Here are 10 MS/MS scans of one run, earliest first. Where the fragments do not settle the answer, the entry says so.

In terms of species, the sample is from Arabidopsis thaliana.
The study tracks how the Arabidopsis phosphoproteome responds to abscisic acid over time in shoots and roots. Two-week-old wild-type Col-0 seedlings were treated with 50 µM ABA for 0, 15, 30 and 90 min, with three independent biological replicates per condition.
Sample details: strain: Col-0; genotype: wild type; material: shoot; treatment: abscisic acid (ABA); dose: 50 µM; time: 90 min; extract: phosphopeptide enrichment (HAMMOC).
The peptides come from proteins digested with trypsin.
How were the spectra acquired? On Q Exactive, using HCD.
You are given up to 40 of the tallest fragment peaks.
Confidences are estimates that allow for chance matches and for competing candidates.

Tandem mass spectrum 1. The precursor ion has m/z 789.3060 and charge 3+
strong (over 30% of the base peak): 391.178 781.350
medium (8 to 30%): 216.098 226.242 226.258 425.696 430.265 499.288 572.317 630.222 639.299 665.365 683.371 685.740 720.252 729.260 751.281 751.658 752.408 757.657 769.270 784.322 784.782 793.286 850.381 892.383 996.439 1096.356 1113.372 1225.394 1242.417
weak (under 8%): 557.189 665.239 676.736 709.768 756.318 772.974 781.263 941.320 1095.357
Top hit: QDHSDDADGGDEQSQPSS[Phospho]PSVK
Confidence: 0.85
Could also be: none close
Peak annotations: {"430.265": "y4", "781.350": "y7 +PSS[Phospho]", "391.178": "y7^2+", "996.439": "y9 +SQ", "769.270": "b7", "941.320": "b9 +DG", "1113.372": "b11 +GD", "557.189": "b11^2+", "1242.417": "b12 +E", "685.740": "b13^2+ +Q", "729.260": "b14^2+ +S", "793.286": "b15^2+ +Q", "499.288": "y5-H3PO4", "683.371": "y7-H3PO4", "892.383": "y8-NH3", "1095.357": "b11-H2O", "1225.394": "b12-NH3", "676.736": "b13-H2O^2+", "720.252": "b14-H2O^2+", "216.098": "a2", "1096.356": "b11-H2O isotope"}

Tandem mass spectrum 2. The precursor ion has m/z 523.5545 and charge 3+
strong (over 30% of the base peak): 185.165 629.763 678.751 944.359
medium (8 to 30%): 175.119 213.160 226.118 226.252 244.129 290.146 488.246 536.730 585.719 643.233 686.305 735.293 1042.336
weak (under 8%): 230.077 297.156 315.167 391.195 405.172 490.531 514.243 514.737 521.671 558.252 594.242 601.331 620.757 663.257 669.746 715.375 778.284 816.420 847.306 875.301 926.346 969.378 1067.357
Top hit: VIADKPS[Phospho]DEEDDR
Confidence: 0.99
Could also be: none close
Peak annotations: {"175.119": "y1 +R", "290.146": "y2 +D", "405.172": "y3 +D", "663.257": "y5 +EE", "778.284": "y6 +D", "1042.336": "y8 +PS[Phospho]", "521.671": "y8^2+", "585.719": "y9^2+ +K", "643.233": "y10^2+ +D", "678.751": "y11^2+ +A", "735.293": "y12^2+ +I", "490.531": "y12^3+", "213.160": "b2 +VI", "847.306": "y7-H3PO4", "944.359": "y8-H3PO4", "536.730": "y9-H3PO4^2+", "594.242": "y10-H3PO4^2+", "629.763": "y11-H3PO4^2+", "669.746": "y11-H2O^2+", "686.305": "y12-H3PO4^2+", "185.165": "a2", "244.129": "internal DK", "315.167": "internal ADK"}

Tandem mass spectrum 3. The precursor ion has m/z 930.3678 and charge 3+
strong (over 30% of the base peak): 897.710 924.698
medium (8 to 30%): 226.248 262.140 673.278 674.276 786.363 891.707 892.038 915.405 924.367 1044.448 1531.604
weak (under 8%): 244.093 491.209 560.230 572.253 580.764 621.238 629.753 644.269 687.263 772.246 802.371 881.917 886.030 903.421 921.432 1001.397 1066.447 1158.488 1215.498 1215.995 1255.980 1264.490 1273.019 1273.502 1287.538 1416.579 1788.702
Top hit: EREEELEENEEDQETKNS[Phospho]NDDK
Confidence: 0.98
Could also be: none close
Peak annotations: {"262.140": "y2 +DK", "491.209": "y4 +ND", "772.246": "y6 +NS[Phospho]", "1001.397": "y8 +TK", "629.753": "y10^2+ +QE", "687.263": "y11^2+ +D", "673.278": "b5", "786.363": "b6 +L", "915.405": "b7 +E", "1044.448": "b8 +E", "1158.488": "b9 +N", "1287.538": "b10 +E", "644.269": "b10^2+", "1416.579": "b11 +E", "1531.604": "b12 +D", "1788.702": "b14 +QE", "1066.447": "b17^2+ +TKN", "1264.490": "b20^2+ +S[Phospho]ND", "560.230": "y5-H3PO4", "674.276": "y6-H3PO4", "802.371": "y7-H3PO4", "903.421": "y8-H3PO4", "580.764": "y10-H3PO4^2+", "621.238": "y10-NH3^2+", "1215.498": "b20-H3PO4^2+", "1255.980": "b20-NH3^2+", "897.710": "precursor-H3PO4^3+", "924.367": "precursor-H2O^3+", "924.698": "precursor-NH3^3+", "244.093": "internal EN", "1215.995": "b20-H3PO4^2+ isotope"}

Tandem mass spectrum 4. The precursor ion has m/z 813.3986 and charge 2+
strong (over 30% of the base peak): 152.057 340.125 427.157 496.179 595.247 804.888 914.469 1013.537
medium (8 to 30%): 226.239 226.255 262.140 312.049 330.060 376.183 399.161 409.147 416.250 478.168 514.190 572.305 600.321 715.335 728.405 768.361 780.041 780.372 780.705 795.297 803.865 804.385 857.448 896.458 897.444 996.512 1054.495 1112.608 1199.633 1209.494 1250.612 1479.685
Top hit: [Gln->pyro-Glu]-QNNSSVVGERPVNDK
Confidence: 0.99
Could also be: none close
Peak annotations: {"262.140": "y2 +DK", "376.183": "y3 +N", "572.305": "y5 +PV", "728.405": "y6 +R", "857.448": "y7 +E", "914.469": "y8 +G", "1013.537": "y9 +V", "1112.608": "y10 +V", "1199.633": "y11 +S", "600.321": "y11^2+", "340.125": "b3 +[Gln->pyro-Glu]-QNN", "427.157": "b4 +S", "514.190": "b5 +S", "1054.495": "b10", "1250.612": "b12 +PV", "1479.685": "b14 +ND", "896.458": "y8-H2O", "897.444": "y8-NH3", "996.512": "y9-NH3", "409.147": "b4-H2O", "496.179": "b5-H2O", "595.247": "b6-H2O", "399.161": "a4", "804.385": "precursor-H2O^2+", "804.888": "precursor-NH3^2+"}

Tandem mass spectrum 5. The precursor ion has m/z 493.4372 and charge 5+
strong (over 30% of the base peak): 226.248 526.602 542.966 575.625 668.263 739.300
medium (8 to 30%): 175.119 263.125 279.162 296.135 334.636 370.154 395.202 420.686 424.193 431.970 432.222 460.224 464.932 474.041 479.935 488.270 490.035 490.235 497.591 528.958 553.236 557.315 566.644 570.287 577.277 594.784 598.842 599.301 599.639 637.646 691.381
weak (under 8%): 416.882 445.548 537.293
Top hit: SAHQEDAFSLETRPRT[Phospho]PERR
Confidence: 0.55
Could also be: SAHQEDAFS[Phospho]LETRPRTPERR 0.35; SAHQEDAFSLET[Phospho]RPRTPERR 0.10
These differ only in where the modification sits.
Peak annotations for the leading candidate: {"175.119": "y1 +R", "557.315": "y4 +PER", "279.162": "y4^2+", "416.882": "y9^3+", "497.591": "y11^3+ +LE", "526.602": "y12^3+ +S", "575.625": "y13^3+ +F", "599.301": "y14^3+ +A", "637.646": "y15^3+ +D", "296.135": "b3 +SAH", "424.193": "b4 +Q", "553.236": "b5 +E", "668.263": "b6 +D", "334.636": "b6^2+", "739.300": "b7 +A", "370.154": "b7^2+", "490.035": "precursor-NH3^5+", "490.235": "precursor-NH3^5+ isotope", "599.639": "y14^3+ isotope"}

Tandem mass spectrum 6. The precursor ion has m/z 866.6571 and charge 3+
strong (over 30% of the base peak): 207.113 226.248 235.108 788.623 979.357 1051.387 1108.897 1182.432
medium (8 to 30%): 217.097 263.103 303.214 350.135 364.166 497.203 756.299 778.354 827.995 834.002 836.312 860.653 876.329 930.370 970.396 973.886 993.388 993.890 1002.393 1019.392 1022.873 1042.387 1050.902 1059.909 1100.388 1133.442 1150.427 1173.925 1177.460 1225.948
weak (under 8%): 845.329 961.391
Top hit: FSFDGSGNDNYM[Oxidation]NQEGSS[Phospho]M[Oxidation]DRK
Confidence: 0.50
Could also be: FSFDGSGNDNYM[Oxidation]NQEGS[Phospho]SM[Oxidation]DRK 0.45
These differ only in where the modification sits.
Peak annotations for the leading candidate: {"303.214": "y2 +RK", "876.329": "y7", "836.312": "y13^2+", "979.357": "y16^2+ +GND", "1022.873": "y17^2+ +S", "1051.387": "y18^2+ +G", "1108.897": "y19^2+ +D", "1182.432": "y20^2+ +F", "788.623": "y20^3+", "1225.948": "y21^2+ +S", "235.108": "b2 +FS", "497.203": "b4 +FD", "778.354": "y7-H3PO4", "930.370": "y16-H3PO4^2+", "973.886": "y17-H3PO4^2+", "1002.393": "y18-H3PO4^2+", "1042.387": "y18-H2O^2+", "1059.909": "y19-H3PO4^2+", "1100.388": "y19-NH3^2+", "1150.427": "y20-CH4SO^2+", "1173.925": "y20-NH3^2+", "217.097": "b2-H2O", "364.166": "b3-H2O", "207.113": "a2", "834.002": "precursor-H3PO4^3+", "845.329": "precursor-CH4SO^3+", "860.653": "precursor-H2O^3+", "263.103": "internal FD", "350.135": "internal SFD"}

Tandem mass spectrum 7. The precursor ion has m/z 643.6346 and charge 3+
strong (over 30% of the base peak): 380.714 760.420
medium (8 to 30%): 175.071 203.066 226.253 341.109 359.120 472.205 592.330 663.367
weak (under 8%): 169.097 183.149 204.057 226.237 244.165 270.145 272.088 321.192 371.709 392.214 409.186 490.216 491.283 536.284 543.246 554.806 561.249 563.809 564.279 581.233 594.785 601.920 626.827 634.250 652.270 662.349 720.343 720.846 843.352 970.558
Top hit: DSSSIAGSSS[Phospho]PIPATVSTGK
Confidence: 0.70
Could also be: DSSSIAGSS[Phospho]SPIPATVSTGK 0.15; DSSSIAGS[Phospho]SSPIPATVSTGK 0.10
These differ only in where the modification sits.
Peak annotations for the leading candidate: {"392.214": "y4", "491.283": "y5 +V", "592.330": "y6 +T", "663.367": "y7 +A", "760.420": "y8 +P", "380.714": "y8^2+", "970.558": "y10 +PI", "720.343": "y15^2+", "203.066": "b2 +DS", "490.216": "b5 +SSI", "561.249": "b6 +A", "371.709": "y8-H2O^2+", "563.809": "y12-H3PO4^2+", "272.088": "b3-H2O", "359.120": "b4-H2O", "472.205": "b5-H2O", "543.246": "b6-H2O", "175.071": "a2", "169.097": "internal PA", "270.145": "internal PAT", "720.846": "y15^2+ isotope"}

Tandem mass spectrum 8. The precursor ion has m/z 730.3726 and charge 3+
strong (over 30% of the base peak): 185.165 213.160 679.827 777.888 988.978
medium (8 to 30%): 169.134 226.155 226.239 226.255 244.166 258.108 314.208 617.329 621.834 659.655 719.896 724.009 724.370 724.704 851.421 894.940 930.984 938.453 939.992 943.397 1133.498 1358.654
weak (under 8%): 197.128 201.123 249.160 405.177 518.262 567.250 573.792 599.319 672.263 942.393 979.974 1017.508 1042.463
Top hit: LVTSSFPVPKPNHLSSSS[Phospho]PK
Confidence: 0.45
Could also be: LVTSSFPVPKPNHLS[Phospho]SSSPK 0.20; LVTSSFPVPKPNHLSS[Phospho]SSPK 0.10; LVTSSFPVPKPNHLSSS[Phospho]SPK 0.10
These differ only in where the modification sits.
Peak annotations for the leading candidate: {"244.166": "y2 +PK", "672.263": "y6", "1133.498": "y10", "567.250": "y10^2+", "1358.654": "y12 +PK", "679.827": "y12^2+", "777.888": "y14^2+ +PV", "851.421": "y15^2+ +F", "894.940": "y16^2+ +S", "938.453": "y17^2+ +S", "988.978": "y18^2+ +T", "659.655": "y18^3+", "213.160": "b2 +LV", "314.208": "b3 +T", "226.155": "y2-H2O", "518.262": "y10-H3PO4^2+", "939.992": "y18-H3PO4^2+", "979.974": "y18-H2O^2+", "617.329": "b6-H2O", "185.165": "a2", "724.370": "precursor-H2O^3+", "169.134": "internal PV-CO", "197.128": "internal PV", "201.123": "internal VT", "724.704": "precursor-H2O^3+ isotope"}

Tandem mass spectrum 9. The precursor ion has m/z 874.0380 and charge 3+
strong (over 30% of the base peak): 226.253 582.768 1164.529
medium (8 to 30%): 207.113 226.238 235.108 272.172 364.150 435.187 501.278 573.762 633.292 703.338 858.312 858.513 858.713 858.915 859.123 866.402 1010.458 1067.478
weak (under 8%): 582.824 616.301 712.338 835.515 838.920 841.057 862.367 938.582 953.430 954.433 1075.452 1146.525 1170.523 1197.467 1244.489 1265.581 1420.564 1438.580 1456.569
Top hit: AYEAPT[Phospho]PGSGWASTPGGSYSDAGTPR
Confidence: 0.90
Could also be: AYEAPTPGS[Phospho]GWASTPGGSYSDAGTPR 0.10
These differ only in where the modification sits.
Peak annotations for the leading candidate: {"272.172": "y2 +PR", "501.278": "y5 +AGT", "616.301": "y6 +D", "703.338": "y7 +S", "866.402": "y8 +Y", "953.430": "y9 +S", "1010.458": "y10 +G", "1067.478": "y11 +G", "1164.529": "y12 +P", "582.768": "y12^2+", "1265.581": "y13 +T", "633.292": "y13^2+", "954.433": "y20^2+", "235.108": "b2 +AY", "364.150": "b3 +E", "435.187": "b4 +A", "1197.467": "b11", "1456.569": "b14 +AST", "1146.525": "y12-H2O", "573.762": "y12-H2O^2+", "1170.523": "b12-H3PO4", "1438.580": "b14-H2O", "207.113": "a2"}

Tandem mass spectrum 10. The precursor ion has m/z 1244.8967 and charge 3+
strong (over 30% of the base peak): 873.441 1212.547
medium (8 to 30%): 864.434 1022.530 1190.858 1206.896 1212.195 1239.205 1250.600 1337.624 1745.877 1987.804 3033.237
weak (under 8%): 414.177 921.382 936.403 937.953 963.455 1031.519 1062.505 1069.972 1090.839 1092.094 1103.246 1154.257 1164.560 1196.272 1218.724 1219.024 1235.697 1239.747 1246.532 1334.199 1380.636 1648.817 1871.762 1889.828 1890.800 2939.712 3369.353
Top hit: TAGETS[Phospho]EEDGLKTDASSVEPPTLSSTVQSEAYHTK
Confidence: 0.15
Could also be: T[Phospho]AGETSEEDGLKTDASSVEPPTLSSTVQSEAYHTK 0.15; TAGETSEEDGLKTDAS[Phospho]SVEPPTLSSTVQSEAYHTK 0.10; TAGETSEEDGLKTDASS[Phospho]VEPPTLSSTVQSEAYHTK 0.05
These differ only in where the modification sits.
Peak annotations for the leading candidate: {"963.455": "y8", "1062.505": "y9 +V", "1250.600": "y11 +ST", "1337.624": "y12 +S", "1648.817": "y15 +PTL", "1745.877": "y16 +P", "873.441": "y16^2+", "937.953": "y17^2+ +E", "1987.804": "b19", "864.434": "y16-H2O^2+", "921.382": "b18-NH3^2+", "1889.828": "b19-H3PO4", "1239.205": "precursor-NH3^3+"}